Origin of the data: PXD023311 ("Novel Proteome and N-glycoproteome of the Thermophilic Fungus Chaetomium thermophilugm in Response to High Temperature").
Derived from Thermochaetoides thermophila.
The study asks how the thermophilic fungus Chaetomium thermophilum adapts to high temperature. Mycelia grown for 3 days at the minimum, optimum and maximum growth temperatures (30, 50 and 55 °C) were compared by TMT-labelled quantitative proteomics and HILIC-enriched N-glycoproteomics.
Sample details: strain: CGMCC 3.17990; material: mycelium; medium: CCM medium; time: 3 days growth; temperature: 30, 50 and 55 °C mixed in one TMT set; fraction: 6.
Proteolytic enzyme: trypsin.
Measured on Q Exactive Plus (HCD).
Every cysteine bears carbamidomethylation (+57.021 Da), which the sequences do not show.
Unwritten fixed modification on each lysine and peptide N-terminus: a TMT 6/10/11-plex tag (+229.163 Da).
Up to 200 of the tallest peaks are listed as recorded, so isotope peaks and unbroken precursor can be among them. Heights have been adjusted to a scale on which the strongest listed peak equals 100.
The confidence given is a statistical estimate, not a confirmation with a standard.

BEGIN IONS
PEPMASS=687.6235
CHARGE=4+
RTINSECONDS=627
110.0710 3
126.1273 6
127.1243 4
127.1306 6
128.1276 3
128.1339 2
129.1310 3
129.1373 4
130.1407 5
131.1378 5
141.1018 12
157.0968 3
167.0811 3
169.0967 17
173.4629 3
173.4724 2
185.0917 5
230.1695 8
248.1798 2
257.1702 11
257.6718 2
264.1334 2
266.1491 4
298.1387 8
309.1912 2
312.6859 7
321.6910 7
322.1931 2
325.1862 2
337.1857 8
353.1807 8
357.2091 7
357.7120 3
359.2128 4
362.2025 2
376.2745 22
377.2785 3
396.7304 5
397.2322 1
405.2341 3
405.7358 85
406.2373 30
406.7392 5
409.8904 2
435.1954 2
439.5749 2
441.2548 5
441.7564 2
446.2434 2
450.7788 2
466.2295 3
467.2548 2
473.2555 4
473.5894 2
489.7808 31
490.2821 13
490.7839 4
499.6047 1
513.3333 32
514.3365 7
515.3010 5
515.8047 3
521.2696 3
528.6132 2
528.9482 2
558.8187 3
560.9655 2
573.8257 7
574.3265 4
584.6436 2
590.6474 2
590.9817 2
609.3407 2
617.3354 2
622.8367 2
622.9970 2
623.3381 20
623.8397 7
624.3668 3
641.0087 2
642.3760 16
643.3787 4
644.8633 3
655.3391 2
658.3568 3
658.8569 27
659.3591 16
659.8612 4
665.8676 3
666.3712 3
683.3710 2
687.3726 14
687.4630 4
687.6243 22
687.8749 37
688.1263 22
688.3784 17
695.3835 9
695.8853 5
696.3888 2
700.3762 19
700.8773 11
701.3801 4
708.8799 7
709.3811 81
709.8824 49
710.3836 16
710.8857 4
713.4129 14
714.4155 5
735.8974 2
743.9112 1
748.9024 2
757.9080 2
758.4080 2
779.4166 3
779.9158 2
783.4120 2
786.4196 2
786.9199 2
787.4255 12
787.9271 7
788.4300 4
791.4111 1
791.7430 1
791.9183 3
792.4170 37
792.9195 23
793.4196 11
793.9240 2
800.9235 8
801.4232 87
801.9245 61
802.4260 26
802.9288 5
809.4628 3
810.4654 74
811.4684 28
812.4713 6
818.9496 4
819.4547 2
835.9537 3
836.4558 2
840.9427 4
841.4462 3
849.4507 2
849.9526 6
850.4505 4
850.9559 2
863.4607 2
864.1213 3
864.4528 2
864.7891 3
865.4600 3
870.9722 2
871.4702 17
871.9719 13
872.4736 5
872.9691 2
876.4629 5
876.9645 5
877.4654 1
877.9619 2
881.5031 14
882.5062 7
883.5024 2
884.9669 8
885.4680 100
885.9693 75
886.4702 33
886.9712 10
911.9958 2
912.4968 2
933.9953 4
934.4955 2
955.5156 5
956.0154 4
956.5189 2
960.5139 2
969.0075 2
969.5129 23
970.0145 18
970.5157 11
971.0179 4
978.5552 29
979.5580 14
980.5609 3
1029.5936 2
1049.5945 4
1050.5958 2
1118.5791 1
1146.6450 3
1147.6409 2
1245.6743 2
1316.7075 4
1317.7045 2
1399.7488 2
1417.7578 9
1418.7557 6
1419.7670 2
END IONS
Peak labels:
376.2745	y1 +K
513.3333	y2 +H
257.1702	y2^2
642.3760	y3 +E
321.6910	y3^2
713.4129	y4 +A
357.2091	y4^2
810.4654	y5 +P
405.7358	y5^2
881.5031	y6 +A
441.2548	y6^2
978.5552	y7 +P
489.7808	y7^2
1049.5945	y8 +A
1146.6450	y9 +P
573.8257	y9^2
665.8676	y11^2 +PS
359.2128	b1 +E
446.2434	b2 +S
450.7788	b4^2 +PK
1029.5936	b5 +E
515.3010	b5^2
558.8187	b6^2 +S
1245.6743	b7 +E
623.3381	b7^2
1316.7075	b8 +A
658.8569	b8^2
1417.7578	b9 +T
709.3811	b9^2
757.9080	b10^2 +P
801.4232	b11^2 +S
849.9526	b12^2 +P
885.4680	b13^2 +A
933.9953	b14^2 +P
969.5129	b15^2 +A
791.4111	b19^3
624.3668	y3-H2O
312.6859	y3-H2O^2
396.7304	y5-H2O^2
1399.7488	b9-H2O
700.3762	b9-H2O^2
748.9024	b10-H2O^2
792.4170	b11-H2O^2
840.9427	b12-H2O^2
876.4629	b13-H2O^2
960.5139	b15-H2O^2
683.3710	parent-NH3^4
687.6243	parent^4
141.1018	int PA-CO
157.0968	int SP-CO
167.0811	int SP-H2O
169.0967	int PA
185.0917	int SP
266.1491	int PAP
298.1387	int PAE
337.1857	int PAPA
353.1807	int PSPA
435.1954	int PAEH
466.2295	int PAPAE
521.2696	int PSPAPA
871.4702	int PKESEA
110.0710	imm H
230.1695	intact tag
126.1273	reporter
127.1243	reporter
127.1306	reporter
128.1276	reporter
128.1339	reporter
129.1310	reporter
129.1373	reporter
130.1407	reporter
131.1378	reporter
257.6718	y2^2 isotope
322.1931	y3^2 isotope
357.7120	y4^2 isotope
377.2785	y1 isotope
397.2322	y5-H2O^2 isotope
406.2373	y5^2 isotope
406.7392	y5^2 2nd isotope
441.7564	y6^2 isotope
490.2821	y7^2 isotope
490.7839	y7^2 2nd isotope
514.3365	y2 isotope
515.8047	b5^2 isotope
574.3265	y9^2 isotope
623.8397	b7^2 isotope
643.3787	y3 isotope
659.3591	b8^2 isotope
659.8612	b8^2 2nd isotope
666.3712	y11^2 isotope
687.8749	parent^4 isotope
688.1263	parent^4 2nd isotope
688.3784	parent^4 3rd isotope
700.8773	b9-H2O^2 isotope
701.3801	b9-H2O^2 2nd isotope
709.8824	b9^2 isotope
710.3836	b9^2 2nd isotope
710.8857	b9^2 3rd isotope
714.4155	y4 isotope
758.4080	b10^2 isotope
791.7430	b19^3 isotope
792.9195	b11-H2O^2 isotope
793.4196	b11-H2O^2 2nd isotope
793.9240	b11-H2O^2 3rd isotope
801.9245	b11^2 isotope
802.4260	b11^2 2nd isotope
802.9288	b11^2 3rd isotope
811.4684	y5 isotope
812.4713	y5 2nd isotope
841.4462	b12-H2O^2 isotope
850.4505	b12^2 isotope
850.9559	b12^2 2nd isotope
872.4736	int PKESEA isotope
876.9645	b13-H2O^2 isotope
877.4654	b13-H2O^2 2nd isotope
877.9619	b13-H2O^2 3rd isotope
882.5062	y6 isotope
883.5024	y6 2nd isotope
885.9693	b13^2 isotope
886.4702	b13^2 2nd isotope
886.9712	b13^2 3rd isotope
934.4955	b14^2 isotope
970.0145	b15^2 isotope
970.5157	b15^2 2nd isotope
971.0179	b15^2 3rd isotope
979.5580	y7 isotope
980.5609	y7 2nd isotope
1050.5958	y8 isotope
1147.6409	y9 isotope
1317.7045	b8 isotope
1418.7557	b9 isotope
1419.7670	b9 2nd isotope
Call: ESPKESEATPSPAPAPAEHK, probability 99%
Monoisotopic mass: 2746.4746 Da | Backbone bonds with an ion: 18 of 19 | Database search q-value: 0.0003 | Taxon: Chaetomium thermophilum